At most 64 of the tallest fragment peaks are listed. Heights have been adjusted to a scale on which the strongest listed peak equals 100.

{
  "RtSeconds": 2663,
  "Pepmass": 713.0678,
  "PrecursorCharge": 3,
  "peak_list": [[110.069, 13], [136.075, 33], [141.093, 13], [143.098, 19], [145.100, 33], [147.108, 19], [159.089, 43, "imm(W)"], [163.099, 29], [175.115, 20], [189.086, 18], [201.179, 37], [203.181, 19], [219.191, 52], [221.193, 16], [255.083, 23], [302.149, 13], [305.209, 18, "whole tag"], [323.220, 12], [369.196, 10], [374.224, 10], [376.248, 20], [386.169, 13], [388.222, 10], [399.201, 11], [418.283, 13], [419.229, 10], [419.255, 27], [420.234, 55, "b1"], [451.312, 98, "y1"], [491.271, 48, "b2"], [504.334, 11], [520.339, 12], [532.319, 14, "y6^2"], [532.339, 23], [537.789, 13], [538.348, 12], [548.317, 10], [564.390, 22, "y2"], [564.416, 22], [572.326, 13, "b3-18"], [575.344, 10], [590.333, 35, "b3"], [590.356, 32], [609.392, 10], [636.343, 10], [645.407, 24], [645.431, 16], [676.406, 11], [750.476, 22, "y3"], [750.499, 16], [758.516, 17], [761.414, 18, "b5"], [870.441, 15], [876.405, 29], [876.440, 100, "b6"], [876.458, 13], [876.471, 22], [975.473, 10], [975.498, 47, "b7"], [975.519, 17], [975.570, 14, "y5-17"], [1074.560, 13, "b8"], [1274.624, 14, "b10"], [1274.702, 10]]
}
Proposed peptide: (itraq8)-DAVGNDVVAELWLK(itraq8) [secure, 99%]
PTMs: an iTRAQ 8-plex tag on the N-terminus and an iTRAQ 8-plex tag on K14 | Calculated monoisotopic mass: 2136.2040 Da | Cleavages seen: 11 of 13 | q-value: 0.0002 | Precursor neutral mass: 2136.182 Da | Residues the ladder does not order: G4-N5, A9-E10

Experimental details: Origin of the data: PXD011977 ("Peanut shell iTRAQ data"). organism=Arachis hypogaea. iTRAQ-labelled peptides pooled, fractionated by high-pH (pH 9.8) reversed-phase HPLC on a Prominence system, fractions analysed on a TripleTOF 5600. Recorded for this sample: run type: fraction series; material: shell; extract: high-pH reversed-phase peptide fraction; itraq channels: mixed treatment conditions. Enzymatic digestion was performed using trypsin. Analysis was carried out on TripleTOF 5600.